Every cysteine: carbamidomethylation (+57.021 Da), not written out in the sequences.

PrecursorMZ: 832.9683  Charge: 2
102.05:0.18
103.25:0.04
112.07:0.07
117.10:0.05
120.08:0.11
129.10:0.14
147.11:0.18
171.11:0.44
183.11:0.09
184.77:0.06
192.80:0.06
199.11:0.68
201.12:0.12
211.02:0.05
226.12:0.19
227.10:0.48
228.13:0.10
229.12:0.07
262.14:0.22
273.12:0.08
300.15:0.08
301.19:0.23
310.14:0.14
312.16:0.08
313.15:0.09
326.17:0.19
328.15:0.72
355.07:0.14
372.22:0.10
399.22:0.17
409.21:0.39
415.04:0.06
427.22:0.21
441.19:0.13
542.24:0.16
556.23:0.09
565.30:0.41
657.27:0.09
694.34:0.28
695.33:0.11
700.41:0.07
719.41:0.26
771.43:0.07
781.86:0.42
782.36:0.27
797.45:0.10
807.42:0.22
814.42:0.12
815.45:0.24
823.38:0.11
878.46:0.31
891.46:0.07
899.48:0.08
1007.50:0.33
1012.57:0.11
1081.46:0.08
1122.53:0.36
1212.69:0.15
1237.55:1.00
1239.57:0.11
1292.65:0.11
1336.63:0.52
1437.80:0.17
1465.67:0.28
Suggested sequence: VQPQSLLQASLQAPGK (highly likely, 90%)
Molecular formula: C73H125N21O23 | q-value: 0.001 | From protein: Protein STPG3 (STPG3, Q8N7X2) | Protein positions: 212-227 | Neutral mass: 1663.922 Da
Fragment matches:
y1-H2O	129.10
y1	147.11
b2	228.13
y3	301.19
y4	372.22
y7	700.41
y14^2+	719.41
y8	771.43
y9	899.48
y10	1012.57
y12	1212.69
y14	1437.80

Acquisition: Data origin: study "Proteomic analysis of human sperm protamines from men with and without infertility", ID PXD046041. The sample under study is from Homo sapiens. Protease for the digest: trypsin. Which instrument? Orbitrap Fusion Lumos.